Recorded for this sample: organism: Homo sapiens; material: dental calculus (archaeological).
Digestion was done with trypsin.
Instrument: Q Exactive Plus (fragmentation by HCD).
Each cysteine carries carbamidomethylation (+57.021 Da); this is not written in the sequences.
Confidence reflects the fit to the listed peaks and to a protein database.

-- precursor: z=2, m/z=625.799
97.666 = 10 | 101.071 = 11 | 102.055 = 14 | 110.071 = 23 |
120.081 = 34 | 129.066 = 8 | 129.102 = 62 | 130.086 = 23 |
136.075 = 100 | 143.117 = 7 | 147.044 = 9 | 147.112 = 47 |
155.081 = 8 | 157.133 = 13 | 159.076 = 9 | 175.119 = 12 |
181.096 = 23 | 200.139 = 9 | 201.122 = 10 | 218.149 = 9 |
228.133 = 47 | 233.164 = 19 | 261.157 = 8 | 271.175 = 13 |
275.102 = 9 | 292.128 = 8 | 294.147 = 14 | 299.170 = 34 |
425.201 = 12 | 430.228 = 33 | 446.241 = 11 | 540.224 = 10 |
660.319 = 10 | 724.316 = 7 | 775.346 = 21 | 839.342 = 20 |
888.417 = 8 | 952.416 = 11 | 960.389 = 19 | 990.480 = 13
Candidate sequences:
1) AGVAIDSVEDM(+15.99)K: 0.99
Mods: oxidation on M11; Elemental formula: C51H87N13O21S; Calculated mass: 1249.5860 Da; Order not fixed by the main ion series: A1-G2, S7-D10
Labelled peaks:
97.666 = 10 [n/a] | 101.071 = 11 [a2] | 102.055 = 14 [imm(E)] | 110.071 = 23 [n/a] |
120.081 = 34 [n/a] | 129.066 = 8 [b2] | 129.102 = 62 [y1-H2O] | 130.086 = 23 [y1-NH3] |
136.075 = 100 [n/a] | 143.117 = 7 [n/a] | 147.044 = 9 [n/a] | 147.112 = 47 [y1] |
155.081 = 8 [n/a] | 157.133 = 13 [n/a] | 159.076 = 9 [n/a] | 175.119 = 12 [n/a] |
181.096 = 23 [n/a] | 200.139 = 9 [a3] | 201.122 = 10 [n/a] | 218.149 = 9 [n/a] |
228.133 = 47 [b3] | 233.164 = 19 [n/a] | 261.157 = 8 [n/a] | 271.175 = 13 [a4] |
275.102 = 9 [n/a] | 292.128 = 8 [n/a] | 294.147 = 14 [y2] | 299.170 = 34 [b4] |
425.201 = 12 [n/a] | 430.228 = 33 [n/a] | 446.241 = 11 [n/a] | 540.224 = 10 [n/a] |
660.319 = 10 [y6-CH4SO] | 724.316 = 7 [y6] | 775.346 = 21 [y7-CH4SO] | 839.342 = 20 [y7] |
888.417 = 8 [n/a] | 952.416 = 11 [y8] | 960.389 = 19 [n/a] | 990.480 = 13 [n/a]